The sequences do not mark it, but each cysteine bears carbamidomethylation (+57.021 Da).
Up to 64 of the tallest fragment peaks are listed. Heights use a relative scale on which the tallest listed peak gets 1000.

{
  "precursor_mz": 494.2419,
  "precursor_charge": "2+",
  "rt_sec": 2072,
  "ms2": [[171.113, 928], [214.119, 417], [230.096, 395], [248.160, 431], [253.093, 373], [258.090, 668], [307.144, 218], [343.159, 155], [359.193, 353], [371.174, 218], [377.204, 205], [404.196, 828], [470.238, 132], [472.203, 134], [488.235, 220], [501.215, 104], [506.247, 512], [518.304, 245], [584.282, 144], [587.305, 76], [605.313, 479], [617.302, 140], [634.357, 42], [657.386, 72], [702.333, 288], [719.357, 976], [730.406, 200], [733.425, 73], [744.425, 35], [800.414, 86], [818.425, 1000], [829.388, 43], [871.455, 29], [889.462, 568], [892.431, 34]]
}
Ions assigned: 307.144 is y2 | 404.196 is y3 | 617.302 is y5 | 730.406 is y6 | 258.090 is b2 | 371.174 is b3 | 470.238 is b4 | 584.282 is b5 | 501.215 is y4-NH3 | 230.096 is a2
Interpretation: PCLVNPCK (95%)
Molecular formula: C41H70N12O12S2 | Theoretical neutral mass: 986.4678 Da | Explained intensity: 28% | Cleavages seen: 5 of 7 | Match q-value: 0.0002 | From protein: Coagulation factor VIIi (f7i, A0ABM3D8P3) | Cleavage: one end was not made by the enzyme | Order not fixed by the main ion series: P1-C2, C7-K8

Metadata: The sample was taken from Salmo salar. Sample conditions: material: blood plasma. The sample was digested using trypsin. The instrument used was Q Exactive.